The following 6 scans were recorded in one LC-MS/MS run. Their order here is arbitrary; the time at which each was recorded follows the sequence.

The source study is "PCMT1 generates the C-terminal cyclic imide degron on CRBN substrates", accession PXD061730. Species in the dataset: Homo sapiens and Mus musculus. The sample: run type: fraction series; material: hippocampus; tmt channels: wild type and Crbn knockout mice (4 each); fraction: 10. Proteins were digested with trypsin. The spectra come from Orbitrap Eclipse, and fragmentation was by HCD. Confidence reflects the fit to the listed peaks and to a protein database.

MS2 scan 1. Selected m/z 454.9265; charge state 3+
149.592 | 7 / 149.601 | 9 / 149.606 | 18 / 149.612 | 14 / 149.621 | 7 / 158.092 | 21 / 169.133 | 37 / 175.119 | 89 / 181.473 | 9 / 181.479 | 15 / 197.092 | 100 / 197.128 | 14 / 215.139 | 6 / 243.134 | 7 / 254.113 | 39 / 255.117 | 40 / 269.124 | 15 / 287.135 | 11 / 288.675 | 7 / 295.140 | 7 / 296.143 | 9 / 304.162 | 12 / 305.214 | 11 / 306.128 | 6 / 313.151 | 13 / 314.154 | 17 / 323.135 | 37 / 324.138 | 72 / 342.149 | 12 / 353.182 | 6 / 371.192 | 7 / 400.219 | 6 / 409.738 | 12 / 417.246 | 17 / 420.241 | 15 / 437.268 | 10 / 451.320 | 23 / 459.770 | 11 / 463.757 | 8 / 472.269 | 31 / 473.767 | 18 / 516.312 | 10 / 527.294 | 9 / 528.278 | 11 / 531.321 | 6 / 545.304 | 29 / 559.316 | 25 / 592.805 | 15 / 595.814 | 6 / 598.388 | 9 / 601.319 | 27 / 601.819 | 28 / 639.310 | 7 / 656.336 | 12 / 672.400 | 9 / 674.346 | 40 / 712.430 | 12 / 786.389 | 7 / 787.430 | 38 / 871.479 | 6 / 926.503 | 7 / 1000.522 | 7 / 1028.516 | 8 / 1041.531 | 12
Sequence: (tmtpro)-DRLEQLER
ID confidence: 99%
Explained peaks: 175.119 is y1 +R, 304.162 is y2 +E, 417.246 is y3 +L, 545.304 is y4 +Q, 674.346 is y5 +E, 787.430 is y6 +L, 472.269 is y7²⁺ +R, 420.241 is b1 +(tmtpro)-D, 288.675 is b2²⁺ +R, 409.738 is b4²⁺ +LE, 473.767 is b5²⁺ +Q, 158.092 is y1-NH3, 287.135 is y2-NH3, 400.219 is y3-NH3, 527.294 is y4-H2O, 528.278 is y4-NH3, 656.336 is y5-H2O, 926.503 is y7-NH3, 463.757 is y7-NH3²⁺, 559.316 is b2-NH3, 672.400 is b3-NH3, 353.182 is LEQ-H2O internal, 371.192 is LEQ internal, 305.214 is whole tag
tR = 72.9 min

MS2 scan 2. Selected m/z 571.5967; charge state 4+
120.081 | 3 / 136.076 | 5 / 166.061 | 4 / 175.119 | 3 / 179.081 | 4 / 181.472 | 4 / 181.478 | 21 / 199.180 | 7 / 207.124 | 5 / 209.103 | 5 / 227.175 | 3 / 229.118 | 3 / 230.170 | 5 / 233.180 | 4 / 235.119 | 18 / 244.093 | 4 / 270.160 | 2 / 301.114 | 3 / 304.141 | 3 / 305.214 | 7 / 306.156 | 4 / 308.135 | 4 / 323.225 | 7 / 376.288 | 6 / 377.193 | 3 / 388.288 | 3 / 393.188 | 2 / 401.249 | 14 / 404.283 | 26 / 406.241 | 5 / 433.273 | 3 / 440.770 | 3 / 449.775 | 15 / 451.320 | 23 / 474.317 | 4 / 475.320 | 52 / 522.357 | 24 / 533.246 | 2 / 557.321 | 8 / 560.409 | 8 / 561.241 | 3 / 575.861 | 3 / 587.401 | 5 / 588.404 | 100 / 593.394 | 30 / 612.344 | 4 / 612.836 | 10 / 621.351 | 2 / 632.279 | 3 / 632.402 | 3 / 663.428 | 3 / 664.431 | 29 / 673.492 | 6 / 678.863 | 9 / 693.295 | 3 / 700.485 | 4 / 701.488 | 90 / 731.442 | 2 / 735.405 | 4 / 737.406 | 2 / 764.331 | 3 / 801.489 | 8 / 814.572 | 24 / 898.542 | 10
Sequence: (tmtpro)-VALLLLDQGASPHAAAK(tmtpro)
ID confidence: 99%
Explained peaks: 451.320 is y1 +K(tmtpro), 522.357 is y2 +A, 593.394 is y3 +A, 664.431 is y4 +A, 801.489 is y5 +H, 401.249 is y5²⁺, 898.542 is y6 +P, 449.775 is y6²⁺, 557.321 is y9²⁺ +GAS, 621.351 is y10²⁺ +Q, 678.863 is y11²⁺ +D, 735.405 is y12²⁺ +L, 404.283 is b1 +(tmtpro)-V, 475.320 is b2 +A, 588.404 is b3 +L, 701.488 is b4 +L, 814.572 is b5 +L, 612.344 is y10-H2O²⁺, 612.836 is y10-NH3²⁺, 376.288 is a1, 560.409 is a3, 673.492 is a4, 199.180 is LL-CO internal, 207.124 is PH-CO internal, 209.103 is HA internal, 227.175 is LL internal, 229.118 is LD internal, 235.119 is PH internal, 244.093 is DQ internal, 301.114 is DQG internal, 306.156 is PHA internal, 377.193 is PHAA internal, 393.188 is ASPH internal, 305.214 is whole tag
tR = 149.4 min

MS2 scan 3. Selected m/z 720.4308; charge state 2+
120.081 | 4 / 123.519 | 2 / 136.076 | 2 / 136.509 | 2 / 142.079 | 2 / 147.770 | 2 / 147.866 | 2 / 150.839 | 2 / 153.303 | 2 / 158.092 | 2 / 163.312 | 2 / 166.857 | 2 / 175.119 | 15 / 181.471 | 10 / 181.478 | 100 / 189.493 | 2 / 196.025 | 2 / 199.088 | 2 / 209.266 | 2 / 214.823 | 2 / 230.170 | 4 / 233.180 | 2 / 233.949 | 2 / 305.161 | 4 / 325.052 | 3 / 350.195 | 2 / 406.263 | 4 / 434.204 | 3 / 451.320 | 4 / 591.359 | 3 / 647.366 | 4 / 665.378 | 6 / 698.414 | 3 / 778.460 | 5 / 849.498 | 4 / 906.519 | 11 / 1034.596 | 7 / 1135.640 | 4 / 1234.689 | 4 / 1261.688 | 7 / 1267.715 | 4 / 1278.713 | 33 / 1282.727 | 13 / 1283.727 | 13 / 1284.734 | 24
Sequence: (tmtpro)-TGTTIAGLVFR
ID confidence: 99%
Explained peaks: 175.119 is y1 +R, 591.359 is y5, 1034.596 is y10, 406.263 is b1 +(tmtpro)-T, 665.378 is b4 +GTT, 778.460 is b5 +I, 849.498 is b6 +A, 906.519 is b7 +G, 158.092 is y1-NH3, 305.161 is y2-NH3, 647.366 is b4-H2O, 120.081 is F immonium
tR = 127.2 min

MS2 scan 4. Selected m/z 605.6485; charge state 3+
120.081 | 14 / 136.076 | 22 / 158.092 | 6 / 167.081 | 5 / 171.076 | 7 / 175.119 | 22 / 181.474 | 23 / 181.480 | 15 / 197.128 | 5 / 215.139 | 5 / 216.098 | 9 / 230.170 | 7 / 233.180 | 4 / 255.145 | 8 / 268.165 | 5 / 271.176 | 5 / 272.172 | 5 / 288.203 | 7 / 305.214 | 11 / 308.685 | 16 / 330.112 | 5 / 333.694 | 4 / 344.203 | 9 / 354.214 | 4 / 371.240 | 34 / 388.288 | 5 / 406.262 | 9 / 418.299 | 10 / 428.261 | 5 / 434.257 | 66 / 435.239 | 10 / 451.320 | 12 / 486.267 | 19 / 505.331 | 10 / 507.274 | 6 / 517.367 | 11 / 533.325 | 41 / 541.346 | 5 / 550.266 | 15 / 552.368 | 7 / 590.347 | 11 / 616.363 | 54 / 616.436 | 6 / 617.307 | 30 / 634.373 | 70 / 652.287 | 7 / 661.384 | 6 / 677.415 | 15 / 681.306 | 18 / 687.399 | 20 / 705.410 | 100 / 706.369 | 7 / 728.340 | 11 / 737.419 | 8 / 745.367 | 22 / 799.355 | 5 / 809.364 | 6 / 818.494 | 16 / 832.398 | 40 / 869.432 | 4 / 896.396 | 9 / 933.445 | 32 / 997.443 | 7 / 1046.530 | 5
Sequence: (tmtpro)-EVTALTSQMDM(ox)LR
ID confidence: 99%
Explained peaks: 175.119 is y1 +R, 288.203 is y2 +L, 435.239 is y3 +M(ox), 550.266 is y4 +D, 681.306 is y5 +M, 809.364 is y6 +Q, 896.396 is y7 +S, 997.443 is y8 +T, 434.257 is b1 +(tmtpro)-E, 533.325 is b2 +V, 634.373 is b3 +T, 705.410 is b4 +A, 818.494 is b5 +L, 158.092 is y1-NH3, 271.176 is y2-NH3, 371.240 is y3-CH4SO, 486.267 is y4-CH4SO, 617.307 is y5-CH4SO, 745.367 is y6-CH4SO, 832.398 is y7-CH4SO, 933.445 is y8-CH4SO, 1046.530 is y9-CH4SO, 616.363 is b3-H2O, 687.399 is b4-H2O, 406.262 is a1, 505.331 is a2, 677.415 is a4, 197.128 is LT-H2O internal, 215.139 is LT internal, 216.098 is SQ internal, 305.214 is whole tag
tR = 118.9 min

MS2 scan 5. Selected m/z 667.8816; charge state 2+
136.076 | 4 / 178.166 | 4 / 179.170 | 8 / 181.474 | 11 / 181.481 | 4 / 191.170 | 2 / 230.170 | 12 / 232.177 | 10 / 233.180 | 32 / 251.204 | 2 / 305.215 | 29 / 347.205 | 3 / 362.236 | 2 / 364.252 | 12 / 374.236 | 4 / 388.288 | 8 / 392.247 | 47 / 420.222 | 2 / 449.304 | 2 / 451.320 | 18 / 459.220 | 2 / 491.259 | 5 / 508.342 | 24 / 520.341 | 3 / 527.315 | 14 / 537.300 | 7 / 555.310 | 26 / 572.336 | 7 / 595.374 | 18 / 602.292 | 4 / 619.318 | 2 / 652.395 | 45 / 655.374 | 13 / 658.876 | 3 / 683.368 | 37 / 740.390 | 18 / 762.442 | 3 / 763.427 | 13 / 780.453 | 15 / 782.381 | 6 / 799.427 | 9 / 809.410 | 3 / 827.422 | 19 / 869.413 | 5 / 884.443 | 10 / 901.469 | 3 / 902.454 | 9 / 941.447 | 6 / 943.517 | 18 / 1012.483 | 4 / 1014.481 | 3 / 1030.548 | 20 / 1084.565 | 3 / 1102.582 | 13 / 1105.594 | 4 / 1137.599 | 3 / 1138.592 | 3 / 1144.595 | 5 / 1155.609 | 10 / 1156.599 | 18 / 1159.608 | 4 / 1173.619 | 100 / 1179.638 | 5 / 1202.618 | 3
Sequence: (tmtpro)-SYQGSGK(tmtpro)
ID confidence: 99%
Explained peaks: 451.320 is y1 +K(tmtpro), 508.342 is y2 +G, 595.374 is y3 +S, 652.395 is y4 +G, 780.453 is y5 +Q, 943.517 is y6 +Y, 392.247 is b1 +(tmtpro)-S, 555.310 is b2 +Y, 683.368 is b3 +Q, 740.390 is b4 +G, 827.422 is b5 +S, 884.443 is b6 +G, 762.442 is y5-H2O, 763.427 is y5-NH3, 537.300 is b2-H2O, 809.410 is b5-H2O, 364.252 is a1, 527.315 is a2, 655.374 is a3, 799.427 is a5, 658.876 is precursor-H2O²⁺, 136.076 is Y immonium, 305.215 is whole tag
tR = 57.8 min

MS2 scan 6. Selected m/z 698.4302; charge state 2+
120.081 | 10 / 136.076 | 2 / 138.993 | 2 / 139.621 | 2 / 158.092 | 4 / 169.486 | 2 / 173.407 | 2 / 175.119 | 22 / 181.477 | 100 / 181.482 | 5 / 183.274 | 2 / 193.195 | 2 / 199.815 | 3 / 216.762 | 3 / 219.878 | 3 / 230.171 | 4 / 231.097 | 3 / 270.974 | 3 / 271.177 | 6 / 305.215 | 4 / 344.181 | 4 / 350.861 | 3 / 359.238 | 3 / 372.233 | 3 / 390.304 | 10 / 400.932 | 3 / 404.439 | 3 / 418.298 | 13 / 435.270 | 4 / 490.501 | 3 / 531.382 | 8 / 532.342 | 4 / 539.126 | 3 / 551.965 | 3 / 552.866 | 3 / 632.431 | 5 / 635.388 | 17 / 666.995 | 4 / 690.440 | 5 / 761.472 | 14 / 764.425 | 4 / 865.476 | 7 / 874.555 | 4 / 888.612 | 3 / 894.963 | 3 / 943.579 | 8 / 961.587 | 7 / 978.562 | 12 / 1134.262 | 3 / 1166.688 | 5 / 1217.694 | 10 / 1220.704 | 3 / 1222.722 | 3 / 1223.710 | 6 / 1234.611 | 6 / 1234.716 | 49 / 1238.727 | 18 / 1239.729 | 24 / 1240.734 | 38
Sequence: (tmtpro)-LLTELSFLR
ID confidence: 99%
Explained peaks: 175.119 is y1 +R, 435.270 is y3 +FL, 635.388 is y5 +LS, 764.425 is y6 +E, 865.476 is y7 +T, 978.562 is y8 +L, 418.298 is b1 +(tmtpro)-L, 531.382 is b2 +L, 632.431 is b3 +T, 761.472 is b4 +E, 874.555 is b5 +L, 961.587 is b6 +S, 158.092 is y1-NH3, 271.177 is y2-NH3, 943.579 is b6-H2O, 390.304 is a1, 344.181 is LTE internal, 120.081 is F immonium, 305.215 is whole tag
tR = 160.3 min